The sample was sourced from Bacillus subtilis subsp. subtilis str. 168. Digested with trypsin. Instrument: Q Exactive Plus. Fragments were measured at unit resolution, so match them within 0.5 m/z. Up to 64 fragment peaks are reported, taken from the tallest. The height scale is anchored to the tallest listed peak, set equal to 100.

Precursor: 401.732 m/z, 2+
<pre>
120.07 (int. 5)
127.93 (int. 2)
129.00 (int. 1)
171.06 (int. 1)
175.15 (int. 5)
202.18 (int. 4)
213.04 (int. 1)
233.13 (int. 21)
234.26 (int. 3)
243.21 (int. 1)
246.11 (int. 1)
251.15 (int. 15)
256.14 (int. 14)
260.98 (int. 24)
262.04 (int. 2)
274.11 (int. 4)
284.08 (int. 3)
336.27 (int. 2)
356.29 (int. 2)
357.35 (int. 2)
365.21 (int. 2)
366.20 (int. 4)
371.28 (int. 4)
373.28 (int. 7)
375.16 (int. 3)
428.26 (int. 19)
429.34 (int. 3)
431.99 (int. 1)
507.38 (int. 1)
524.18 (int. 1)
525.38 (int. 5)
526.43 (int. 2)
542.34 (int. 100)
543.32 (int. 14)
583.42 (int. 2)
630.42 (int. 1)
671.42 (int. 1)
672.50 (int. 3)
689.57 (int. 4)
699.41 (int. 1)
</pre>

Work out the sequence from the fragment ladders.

The 2+ precursor at m/z 401.732 corresponds to a neutral mass of 801.449 Da.

Reading from the C-terminal end, the y series starts at water plus a proton (19.018):
y1 175.15: +156.13 = R
y2 274.11: +98.96 = V
y3 371.28: +97.17 = P
y4 428.26: +56.98 = G
y5 542.34: +114.08 = N
Remainder from the last y ion to MH+: 260.12 = a gap (could be E + M, or F + L/I, or L/I + M(+15.99), or P + Y, in either order)

b ladder from the N-terminus, baseline proton = 1.007:
b2 260.98: +259.97 = a gap (could be E + M, or F + L/I, or L/I + M(+15.99), or P + Y, in either order)
b3 375.16: +114.18 = N

These singly charged ions give only part of the sequence: <259.97>NGPVR.

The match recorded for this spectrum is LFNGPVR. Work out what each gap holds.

Gap 259.97 -> LF (260.152)
Its calculated mass is 801.450 Da, and the precursor gives 801.449.

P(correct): 99%
Fragment matches: y5 542.34 | b2 260.98 | a2 233.13 | y4 428.26 | y2-H2O 256.14 | y5 13C 543.32 | Imm-F 120.07 | y5-NH3 525.38 | y1 175.15 | y3 371.28 | y2 274.11 | b3 375.16 | y4 13C 429.34 | b3-H2O 357.35 | y5-NH3 13C 526.43